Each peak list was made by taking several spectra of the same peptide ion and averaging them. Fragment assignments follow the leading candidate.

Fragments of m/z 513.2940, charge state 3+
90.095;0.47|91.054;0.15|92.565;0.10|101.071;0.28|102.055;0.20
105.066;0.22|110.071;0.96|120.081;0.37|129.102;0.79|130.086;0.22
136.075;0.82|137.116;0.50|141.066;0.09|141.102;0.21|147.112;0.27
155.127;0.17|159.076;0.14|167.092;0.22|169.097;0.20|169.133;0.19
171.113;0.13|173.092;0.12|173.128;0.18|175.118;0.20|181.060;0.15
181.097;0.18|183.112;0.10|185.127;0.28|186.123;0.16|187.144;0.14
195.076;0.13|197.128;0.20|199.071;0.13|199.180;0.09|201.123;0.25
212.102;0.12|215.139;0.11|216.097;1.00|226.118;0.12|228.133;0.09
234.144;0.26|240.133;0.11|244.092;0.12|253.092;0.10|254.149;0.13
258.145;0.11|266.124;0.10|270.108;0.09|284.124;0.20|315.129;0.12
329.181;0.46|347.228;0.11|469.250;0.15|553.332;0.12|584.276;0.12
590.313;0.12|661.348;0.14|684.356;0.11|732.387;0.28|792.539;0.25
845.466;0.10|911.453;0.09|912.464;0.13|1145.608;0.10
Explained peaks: 147.112 [y1], 234.144 [y2], 347.228 [y3], 590.313 [y6], 661.348 [y7], 732.387 [y8], 845.466 [y9], 216.097 [b2], 329.181 [b3], 129.102 [y1-H2O], 130.086 [y1-NH3], 258.145 [y5-H2O++], 199.071 [b2-NH3], 244.092 [internal-GAD], 315.129 [internal-AGAD], 101.071 [immonium Q]
Candidates:
1. SQLIDK(+8)IAAGADISK [confident]
Mods: a heavy SILAC label on K6; Taxon: Escherichia coli

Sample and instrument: The sample was sourced from Escherichia coli. For these spectra the fragmentation method was HCD.